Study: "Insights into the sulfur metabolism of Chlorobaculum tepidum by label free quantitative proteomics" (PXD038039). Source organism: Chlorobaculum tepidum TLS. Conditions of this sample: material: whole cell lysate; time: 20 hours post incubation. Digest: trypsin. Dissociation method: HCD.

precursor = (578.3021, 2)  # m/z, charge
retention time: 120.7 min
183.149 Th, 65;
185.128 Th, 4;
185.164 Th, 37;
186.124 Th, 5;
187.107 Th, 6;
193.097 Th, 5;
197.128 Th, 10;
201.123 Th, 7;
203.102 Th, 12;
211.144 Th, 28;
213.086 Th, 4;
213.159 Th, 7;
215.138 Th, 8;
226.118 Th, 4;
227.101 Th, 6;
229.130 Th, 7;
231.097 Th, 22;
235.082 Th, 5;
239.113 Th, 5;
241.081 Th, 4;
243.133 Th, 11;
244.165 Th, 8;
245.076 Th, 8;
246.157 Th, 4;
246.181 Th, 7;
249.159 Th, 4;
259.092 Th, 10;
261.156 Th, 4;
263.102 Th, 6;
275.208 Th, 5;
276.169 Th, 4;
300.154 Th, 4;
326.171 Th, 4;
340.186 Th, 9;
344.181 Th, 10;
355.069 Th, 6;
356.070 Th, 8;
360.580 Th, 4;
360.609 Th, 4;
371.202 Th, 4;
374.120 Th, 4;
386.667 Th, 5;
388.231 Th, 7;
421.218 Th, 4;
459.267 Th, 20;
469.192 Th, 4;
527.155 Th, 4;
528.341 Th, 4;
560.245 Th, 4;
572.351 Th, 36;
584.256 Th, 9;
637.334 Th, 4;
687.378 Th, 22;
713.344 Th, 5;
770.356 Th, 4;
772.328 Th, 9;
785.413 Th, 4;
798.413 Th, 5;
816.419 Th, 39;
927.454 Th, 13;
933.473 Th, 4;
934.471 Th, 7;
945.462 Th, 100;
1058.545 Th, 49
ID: PLEEDLAAAAR (99%)
Mods: none | Chemical formula: C49H82N14O18 | Intensity explained: 66% | Bond coverage: 8 of 10 | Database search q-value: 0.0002 | Precursor neutral mass: 1154.590 Da
Peak labels:
- 183.15: a2
- 185.13: LA internal
- 211.14: b2
- 215.14: LE-CO internal
- 229.13: y2-NH3
- 231.10: EE-CO internal
- 241.08: EE-H2O internal
- 243.13: LE internal
- 245.08: ED internal
- 246.16: y2
- 259.09: EE internal
- 300.15: DLA internal
- 340.19: b3
- 371.20: y4-NH3
- 374.12: EED internal
- 388.23: y4
- 459.27: y5
- 572.35: y6
- 584.26: b5
- 687.38: y7
- 798.41: y8-H2O
- 816.42: y8
- 927.45: y9-H2O
- 945.46: y9
- 1058.55: y10